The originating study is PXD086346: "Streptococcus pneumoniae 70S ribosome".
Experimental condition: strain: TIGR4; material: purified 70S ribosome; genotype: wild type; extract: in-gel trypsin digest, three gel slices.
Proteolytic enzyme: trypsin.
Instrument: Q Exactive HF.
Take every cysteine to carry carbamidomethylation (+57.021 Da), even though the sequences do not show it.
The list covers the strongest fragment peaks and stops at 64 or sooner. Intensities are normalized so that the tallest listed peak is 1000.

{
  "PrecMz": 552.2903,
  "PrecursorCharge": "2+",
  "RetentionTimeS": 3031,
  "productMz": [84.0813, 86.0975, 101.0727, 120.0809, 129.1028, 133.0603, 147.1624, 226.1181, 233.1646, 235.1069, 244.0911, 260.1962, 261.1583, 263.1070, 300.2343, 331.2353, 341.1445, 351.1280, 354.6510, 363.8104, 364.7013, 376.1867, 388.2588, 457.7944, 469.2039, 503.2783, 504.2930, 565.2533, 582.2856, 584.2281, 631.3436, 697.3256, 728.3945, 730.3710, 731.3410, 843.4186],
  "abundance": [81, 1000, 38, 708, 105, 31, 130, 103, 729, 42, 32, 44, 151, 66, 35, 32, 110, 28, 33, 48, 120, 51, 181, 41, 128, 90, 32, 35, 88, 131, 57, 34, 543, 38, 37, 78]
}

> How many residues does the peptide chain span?
The peptide has 10 residues.

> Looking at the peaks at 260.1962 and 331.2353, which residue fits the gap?
Spacing 71.0391 -> alanine (A), residue mass 71.0371.

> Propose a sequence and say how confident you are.
LFDPQDGAIK
Probability correct: 99%

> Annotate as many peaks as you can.
mz,ion
260.1962,y2
331.2353,y3
388.2588,y4
503.2783,y5
631.3436,y6
728.3945,y7
364.7013,y7^2
843.4186,y8
261.1583,b2
376.1867,b3
129.1028,y1-H2O
233.1646,a2
226.1181,int. PQ
244.0911,int. QD
341.1445,int. DPQ
469.2039,int. PQDGA
582.2856,int. PQDGAI
84.0813,K-NH3 immonium
86.0975,L/I immonium
120.0809,F immonium

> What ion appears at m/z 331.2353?
The m/z 331.2353 peak is y3, meaning the last 3 residues (AIK), charge 1+.

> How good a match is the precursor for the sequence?
Using the theoretical m/z of 552.2902, one obtains an error of +0.2 ppm.

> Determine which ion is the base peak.
Assignment for m/z 86.0975: L/I immonium, i.e. the immonium ion of leucine or isoleucine.